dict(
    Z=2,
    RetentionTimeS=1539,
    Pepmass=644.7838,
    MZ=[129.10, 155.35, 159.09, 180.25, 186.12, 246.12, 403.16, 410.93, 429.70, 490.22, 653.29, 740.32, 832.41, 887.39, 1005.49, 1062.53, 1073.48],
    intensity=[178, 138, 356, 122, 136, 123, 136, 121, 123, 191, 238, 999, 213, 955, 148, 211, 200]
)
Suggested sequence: AGSWFSYGEER
Match probability: 99%
Alternatives: none
PTMs: none
Chemical formula: C58H77N15O19
Bonds covered: 5 of 10
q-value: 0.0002
Protein: Protein RecA (recA, A0A4P9C4Q8)
Position in protein: 302-312
Protein's organism: Eubacterium maltosivorans
Precursor neutral mass: 1287.553 Da
Residues the ladder does not order: A1-S3, G8-R11
Interpreted peaks: 490.22 y4 | 653.29 y5 +Y | 740.32 y6 +S | 887.39 y7 +F | 1073.48 y8 +W | 159.09 immonium W

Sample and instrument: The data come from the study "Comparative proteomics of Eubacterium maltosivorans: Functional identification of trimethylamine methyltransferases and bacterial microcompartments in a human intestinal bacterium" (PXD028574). The sample was prepared from Eubacterium maltosivorans. Experimental condition: material: cells; medium: basal medium with 2.5 g/L peptone and 2.5 g/L yeast extract; time: late exponential phase. Digestion enzyme: trypsin. Instrument: Orbitrap Exploris 480; fragmentation: HCD.